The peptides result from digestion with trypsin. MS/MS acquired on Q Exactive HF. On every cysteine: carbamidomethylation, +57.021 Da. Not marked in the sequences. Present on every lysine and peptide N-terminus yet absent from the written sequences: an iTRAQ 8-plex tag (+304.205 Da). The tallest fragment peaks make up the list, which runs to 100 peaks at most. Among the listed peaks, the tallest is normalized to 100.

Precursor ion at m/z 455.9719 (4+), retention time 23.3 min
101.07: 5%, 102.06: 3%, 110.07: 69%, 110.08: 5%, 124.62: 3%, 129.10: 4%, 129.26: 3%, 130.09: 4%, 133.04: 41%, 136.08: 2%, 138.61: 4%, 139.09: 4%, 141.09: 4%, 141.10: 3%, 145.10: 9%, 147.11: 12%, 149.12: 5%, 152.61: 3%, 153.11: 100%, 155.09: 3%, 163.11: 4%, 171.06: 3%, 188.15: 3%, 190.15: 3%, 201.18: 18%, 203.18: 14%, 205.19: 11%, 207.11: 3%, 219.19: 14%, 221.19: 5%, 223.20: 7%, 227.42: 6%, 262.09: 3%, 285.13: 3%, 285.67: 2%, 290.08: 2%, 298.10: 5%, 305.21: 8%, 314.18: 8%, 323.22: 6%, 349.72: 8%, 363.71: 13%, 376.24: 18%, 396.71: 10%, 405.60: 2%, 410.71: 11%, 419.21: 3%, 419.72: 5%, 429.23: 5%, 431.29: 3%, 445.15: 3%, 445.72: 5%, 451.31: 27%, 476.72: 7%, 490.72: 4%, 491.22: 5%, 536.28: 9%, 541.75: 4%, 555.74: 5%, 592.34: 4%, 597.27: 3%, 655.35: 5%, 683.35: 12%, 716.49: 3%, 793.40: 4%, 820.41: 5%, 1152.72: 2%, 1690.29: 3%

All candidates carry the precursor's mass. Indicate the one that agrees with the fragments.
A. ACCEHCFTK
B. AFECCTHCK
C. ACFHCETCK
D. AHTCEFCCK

Answer: C
How many b and y ions does each candidate match? 3 for A, 2 for B, 7 for C and 2 for D.

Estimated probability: 99%
Peak identities: {"102.06": "imm(E)", "110.07": "imm(H)", "133.04": "imm(C(cam))", "376.24": "b1", "410.71": "b4(2+)", "451.31": "y1", "490.72": "b5(2+)", "491.22": "b5(2+) 13C", "536.28": "b2", "655.35": "a3", "683.35": "b3", "820.41": "b4"}